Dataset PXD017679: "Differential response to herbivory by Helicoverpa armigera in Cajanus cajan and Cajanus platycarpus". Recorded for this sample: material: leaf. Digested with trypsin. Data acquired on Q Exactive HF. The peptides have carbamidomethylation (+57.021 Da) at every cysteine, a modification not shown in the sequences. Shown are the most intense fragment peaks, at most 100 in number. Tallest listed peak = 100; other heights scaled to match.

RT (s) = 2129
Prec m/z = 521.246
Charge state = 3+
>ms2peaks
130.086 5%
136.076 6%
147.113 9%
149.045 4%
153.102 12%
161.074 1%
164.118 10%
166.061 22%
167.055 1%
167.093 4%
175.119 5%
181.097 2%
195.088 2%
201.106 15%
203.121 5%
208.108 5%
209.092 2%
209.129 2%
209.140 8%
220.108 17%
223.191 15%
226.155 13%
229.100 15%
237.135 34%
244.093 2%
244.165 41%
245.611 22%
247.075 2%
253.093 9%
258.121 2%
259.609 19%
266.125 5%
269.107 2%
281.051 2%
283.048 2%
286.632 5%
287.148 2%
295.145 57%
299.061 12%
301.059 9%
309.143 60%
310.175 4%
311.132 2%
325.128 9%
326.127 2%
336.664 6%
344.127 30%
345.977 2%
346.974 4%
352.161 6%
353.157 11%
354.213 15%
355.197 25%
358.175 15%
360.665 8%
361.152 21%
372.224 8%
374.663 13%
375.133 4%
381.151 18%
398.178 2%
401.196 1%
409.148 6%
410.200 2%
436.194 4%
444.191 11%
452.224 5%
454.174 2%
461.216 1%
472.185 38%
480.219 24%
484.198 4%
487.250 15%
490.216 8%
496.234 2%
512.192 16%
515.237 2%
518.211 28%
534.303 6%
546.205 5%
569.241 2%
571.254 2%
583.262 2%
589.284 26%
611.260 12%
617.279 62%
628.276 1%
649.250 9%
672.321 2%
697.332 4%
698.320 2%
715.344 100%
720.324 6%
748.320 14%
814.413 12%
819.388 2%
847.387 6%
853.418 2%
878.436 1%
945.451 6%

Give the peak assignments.
y1 +K 147.113, y2 +P 244.165, y3 +Q 372.224, y4 +D 487.250, y6 +PM 715.344, y6²⁺ 358.175, y7 +V 814.413, y8 +M 945.451, b2 +VH 237.135, b3 +D 352.161, b5 +AG 480.219, b6 +H 617.279, b6²⁺ 309.143, b7 +M 748.320, b7²⁺ 374.663, b8 +V 847.387, y1-NH3 130.086, y2-H2O 226.155, y3-H2O 354.213, y3-NH3 355.197, y6-H2O 697.332, y6-NH3 698.320, a2 209.140, a5 452.224, a6 589.284, a7 720.324, a8 819.388, prec-H2O³⁺ 515.237, GH-CO internal 167.093, GH internal 195.088, PM-CO internal 201.106, PM internal 229.100, DQ internal 244.093, MD internal 247.075, HD internal 253.093, AGH internal 266.125, HM internal 269.107, GHM internal 326.127, PMD internal 344.127, MDQ internal 375.133, HDAG internal 381.151, PMDQ internal 472.185, PMDQP internal 569.241

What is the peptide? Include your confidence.
VHDAGHMVPMDQPK
Confidence: 0.99

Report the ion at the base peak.
The peak at m/z 715.344 is y6: the last 6 residues (PMDQPK), charge 1+.

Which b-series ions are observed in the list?
b2, b3, b5, b6, b7 and b8.

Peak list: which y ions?
y1, y2, y3, y4, y6, y7 and y8.

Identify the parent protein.
Carboxypeptidase (KK1_029348, A0A151S285), residues 460 to 473.